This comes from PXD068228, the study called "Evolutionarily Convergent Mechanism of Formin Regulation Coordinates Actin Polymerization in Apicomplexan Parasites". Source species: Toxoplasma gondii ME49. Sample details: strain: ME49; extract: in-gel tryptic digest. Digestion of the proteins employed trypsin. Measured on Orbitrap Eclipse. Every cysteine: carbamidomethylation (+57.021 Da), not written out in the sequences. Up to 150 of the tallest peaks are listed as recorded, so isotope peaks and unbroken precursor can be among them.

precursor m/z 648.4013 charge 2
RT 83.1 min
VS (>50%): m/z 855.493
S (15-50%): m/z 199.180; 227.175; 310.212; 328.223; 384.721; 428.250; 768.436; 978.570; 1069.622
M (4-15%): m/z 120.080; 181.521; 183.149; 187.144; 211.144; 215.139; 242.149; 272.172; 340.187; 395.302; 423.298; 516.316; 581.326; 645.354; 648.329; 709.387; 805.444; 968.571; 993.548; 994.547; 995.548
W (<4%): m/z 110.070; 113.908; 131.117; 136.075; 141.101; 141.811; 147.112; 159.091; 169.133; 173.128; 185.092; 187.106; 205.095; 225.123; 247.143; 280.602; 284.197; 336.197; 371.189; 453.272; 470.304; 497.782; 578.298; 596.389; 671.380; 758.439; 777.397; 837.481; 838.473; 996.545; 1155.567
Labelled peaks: 147.112 -> y1 | 183.149 -> internal IP-CO | 187.144 -> internal LT-CO | 199.180 -> a2 | 211.144 -> internal IP | 215.139 -> internal LT | 227.175 -> b2 | 242.149 -> internal LQ | 310.212 -> b3-H2O | 328.223 -> b3 | 340.187 -> internal PLE | 371.189 -> internal ELQ | 423.298 -> b4-H2O | 428.250 -> y7 2+ | 453.272 -> internal IPLE | 516.316 -> y4 | 581.326 -> internal PLELQ | 645.354 -> y5 | 709.387 -> internal PLELQQ | 758.439 -> y6 | 837.481 -> y7-H2O | 838.473 -> y7-NH3 | 855.493 -> y7 | 968.571 -> y8 | 1069.622 -> y9
Peptide: LLTIPLELQQK (very high, 99%)
Mods: none
Monoisotopic mass: 1294.7860 Da
Precursor mass error: +1.5 ppm
Intensity explained: 62%
Bonds covered: 7 of 10
Protein: Symplekin C-terminal domain-containing protein (TGME49_247330, S8ERS2)
Protein positions: 1691-1701
Species: Toxoplasma gondii
Precursor neutral mass: 1294.788 Da